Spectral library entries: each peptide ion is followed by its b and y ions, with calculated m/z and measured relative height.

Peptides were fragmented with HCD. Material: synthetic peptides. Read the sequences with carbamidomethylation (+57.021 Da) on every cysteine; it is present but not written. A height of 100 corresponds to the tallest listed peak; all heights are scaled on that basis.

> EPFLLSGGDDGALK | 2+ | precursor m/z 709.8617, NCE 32
147.113 <14> "y1+"
227.103 <5> "b2+"
260.197 <7> "y2+"
331.234 <3> "y3+"
374.171 <7> "b3+"
388.255 <21> "y4+"
487.255 <9> "b4+"
503.282 <12> "y5+"
600.339 <4> "b5+"
618.309 <2> "y6+"
675.331 <8> "y7+"
687.371 <4> "b6+"
732.352 <35> "y8+"
819.384 <100> "y9+"
932.468 <59> "y10+"
1045.552 <14> "y11+"
1192.621 <8> "y12+"

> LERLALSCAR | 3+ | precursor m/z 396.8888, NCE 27
175.119 <8> "y1+"
200.121 <1> "b3++"
203.597 <3> "y3++"
243.134 <2> "b2+"
246.156 <15> "y2+"
247.113 <8> "y4++"
256.663 <2> "b4++"
292.182 <6> "b5++"
303.655 <2> "y5++"
392.240 <2> "b7++"
399.235 <10> "b3+"
406.187 <33> "y3+"
473.766 <23> "y8++"
493.219 <100> "y4+"
512.319 <9> "b4+"
538.287 <70> "y9++"
583.356 <62> "b5+"
606.303 <18> "y5+"
677.340 <2> "y6+"
696.440 <9> "b6+"
790.424 <1> "y7+"

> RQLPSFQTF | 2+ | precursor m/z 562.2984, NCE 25
166.086 <40> "y1+"
267.134 <65> "y2+"
285.167 <3> "b2+"
365.206 <4> "b6++"
395.193 <4> "y3+"
398.251 <43> "b3+"
429.235 <11> "b7++"
479.759 <32> "b8++"
495.304 <2> "b4+"
582.336 <24> "b5+"
726.346 <17> "y6+"
729.404 <38> "b6+"
839.430 <2> "y7+"
857.463 <100> "b7+"
958.510 <19> "b8+"

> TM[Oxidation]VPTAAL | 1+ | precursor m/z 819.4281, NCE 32
203.139 <5> "y2+"
249.090 <65> "b2+"
274.176 <7> "y3+"
348.159 <31> "b3+"
472.277 <100> "y5+"
571.345 <15> "y6+"
617.296 <8> "b6+"
688.333 <8> "b7+"

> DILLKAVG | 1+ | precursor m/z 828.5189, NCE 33
175.108 <1> "y2+"
229.118 <56> "b2+"
342.202 <100> "b3+"
374.240 <23> "y4+"
455.286 <23> "b4+"
487.324 <6> "y5+"
583.381 <5> "b5+"
600.408 <1> "y6+"
654.419 <44> "b6+"
713.492 <1> "y7+"
753.487 <11> "b7+"

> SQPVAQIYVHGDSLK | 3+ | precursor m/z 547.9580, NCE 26
147.113 <7> "y1+"
216.098 <41> "b2+"
260.197 <2> "y2+"
328.672 <2> "y6++"
347.229 <3> "y3+"
516.280 <1> "y9++"
519.277 <4> "y5+"
580.309 <2> "y10++"
615.828 <18> "y11++"
656.336 <7> "y6+"
665.362 <6> "y12++"
713.888 <100> "y13++"
755.405 <4> "y7+"
918.468 <9> "y8+"
1031.552 <5> "y9+"
1159.611 <2> "y10+"
1230.648 <5> "y11+"

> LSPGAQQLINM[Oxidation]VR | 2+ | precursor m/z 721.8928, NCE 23
535.266 <2> "y4+"
621.835 <100> "y11++"
648.350 <2> "y5+"
665.351 <4> "y12++"
761.434 <2> "y6+"
889.492 <2> "y7+"
908.520 <1> "b9+"
1017.551 <2> "y8+"
1242.662 <1> "y11+"

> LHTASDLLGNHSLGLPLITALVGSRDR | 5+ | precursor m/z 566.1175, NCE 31
175.119 <11> "y1+"
251.150 <29> "b2+"
295.654 <1> "y5++"
345.188 <3> "y6++"
352.198 <6> "b3+"
401.730 <12> "y7++"
423.235 <1> "b4+"
433.258 <39> "y12+++"
437.249 <19> "y8++"
487.773 <100> "y9++"
510.267 <1> "b5+"
542.958 <3> "b16+++"
544.315 <96> "y10++"
580.296 <3> "b11++"
590.300 <4> "y5+"
600.857 <37> "y11++"
623.812 <5> "b12++"
625.294 <11> "b6+"
640.366 <2> "y18+++"
649.383 <56> "y12++"
659.373 <7> "y19+++"
680.354 <8> "b13++"
689.369 <2> "y6+"
697.067 <8> "y20+++"
708.865 <56> "b14++"
734.436 <5> "y14++"
738.378 <9> "b7+"
765.407 <50> "b15++"
790.978 <1> "y15++"
802.453 <3> "y7+"
813.934 <4> "b16++"
834.494 <7> "y16++"
851.462 <2> "b8+"
870.476 <7> "b17++"

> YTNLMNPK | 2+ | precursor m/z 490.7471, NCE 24
147.113 <1> "y1+"
244.166 <13> "y2+"
265.118 <38> "b2+"
358.208 <11> "y3+"
358.692 <2> "y6++"
379.161 <9> "b3+"
409.215 <5> "y7++"
489.249 <26> "y4+"
492.245 <5> "b4+"
602.333 <19> "y5+"
623.286 <1> "b5+"
716.376 <100> "y6+"
737.329 <1> "b6+"
817.424 <36> "y7+"

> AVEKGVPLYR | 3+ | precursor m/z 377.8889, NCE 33
171.113 <17> "b2+"
175.119 <34> "y1+"
274.663 <31> "y4++"
300.155 <3> "b3+"
338.182 <67> "y2+"
428.250 <4> "b4+"
451.266 <80> "y3+"
485.272 <20> "b5+"
548.319 <100> "y4+"
584.340 <17> "b6+"
647.388 <4> "y5+"
704.409 <29> "y6+"
832.504 <4> "y7+"

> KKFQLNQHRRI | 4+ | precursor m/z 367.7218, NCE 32
129.102 <19> "b2++"
202.636 <2> "b3++"
288.203 <3> "y2+"
291.185 <7> "y4++"
323.208 <5> "b5++"
355.214 <21> "y5++"
404.563 <2> "y9+++"
412.236 <100> "y6++"
447.262 <8> "y10+++"
468.778 <44> "y7++"
532.807 <16> "y8++"
606.341 <21> "y9++"